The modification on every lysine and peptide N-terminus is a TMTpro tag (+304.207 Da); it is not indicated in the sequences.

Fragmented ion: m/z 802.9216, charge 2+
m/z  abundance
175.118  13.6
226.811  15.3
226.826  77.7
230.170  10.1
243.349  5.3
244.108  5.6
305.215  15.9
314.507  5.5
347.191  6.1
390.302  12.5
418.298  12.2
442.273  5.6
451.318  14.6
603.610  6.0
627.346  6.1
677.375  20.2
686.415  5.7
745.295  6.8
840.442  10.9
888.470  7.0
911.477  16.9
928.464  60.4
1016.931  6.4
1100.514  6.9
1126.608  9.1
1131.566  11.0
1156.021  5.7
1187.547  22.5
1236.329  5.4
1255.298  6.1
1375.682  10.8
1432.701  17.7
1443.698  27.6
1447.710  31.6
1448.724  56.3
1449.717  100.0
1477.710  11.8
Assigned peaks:
y1 +R: 175.118
y7: 928.464
y9 +GD: 1100.514
y10 +S: 1187.547
b1 +I: 418.298
b4 +SGD: 677.375
b5 +Y: 840.442
b6 +A: 911.477
b8 +YG: 1131.566
a1: 390.302
cleaved tag: 305.215
Proposed sequence: ISGDYAYGWLR [very strong, 99%]
Elemental formula: C69[13C]7H110N16[15N]2O20
Calculated mass: 1603.8319 Da
Precursor mass error: -2.0 ppm
Explained intensity: 30%
Bond coverage: 7 of 10
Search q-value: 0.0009
Observed mass: 1603.829 Da
Residues the ladder does not order: G3-D4, Y7-G8, W9-L10

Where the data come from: The protein sample was treated with trypsin for digestion. For these measurements the instrument was Orbitrap Fusion Lumos.